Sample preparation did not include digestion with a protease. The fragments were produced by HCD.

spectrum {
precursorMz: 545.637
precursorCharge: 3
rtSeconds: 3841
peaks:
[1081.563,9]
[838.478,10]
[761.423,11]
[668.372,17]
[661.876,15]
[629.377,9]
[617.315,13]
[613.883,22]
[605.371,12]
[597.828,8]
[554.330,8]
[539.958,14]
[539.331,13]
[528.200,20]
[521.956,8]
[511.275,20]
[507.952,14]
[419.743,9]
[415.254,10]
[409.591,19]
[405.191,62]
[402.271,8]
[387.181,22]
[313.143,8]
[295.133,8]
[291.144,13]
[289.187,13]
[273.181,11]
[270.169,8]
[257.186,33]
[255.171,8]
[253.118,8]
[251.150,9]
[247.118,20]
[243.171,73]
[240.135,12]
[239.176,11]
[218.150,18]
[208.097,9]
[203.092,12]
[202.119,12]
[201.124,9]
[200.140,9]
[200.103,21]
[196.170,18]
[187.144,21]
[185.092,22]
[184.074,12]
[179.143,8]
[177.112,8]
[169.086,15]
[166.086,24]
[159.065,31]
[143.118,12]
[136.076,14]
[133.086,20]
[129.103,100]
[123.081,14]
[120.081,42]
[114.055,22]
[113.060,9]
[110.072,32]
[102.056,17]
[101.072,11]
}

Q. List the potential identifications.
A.
  [Acetyl]-AAQKINEGLEHLAKA [0.99]

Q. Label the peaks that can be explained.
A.
101.072	imm Q
102.056	imm E
110.072	imm H
114.055	b1
185.092	b2
200.140	y2-H2O
201.124	y2-NH3
218.150	y2
270.169	y5++
289.187	y3
402.271	y4
419.743	y8++
507.952	y14+++
539.331	y5
539.958	precursor-NH3+++
554.330	b5
597.828	y11++
617.315	b11++
661.876	y12++
668.372	b6
761.423	y14++
838.478	y8
1081.563	y10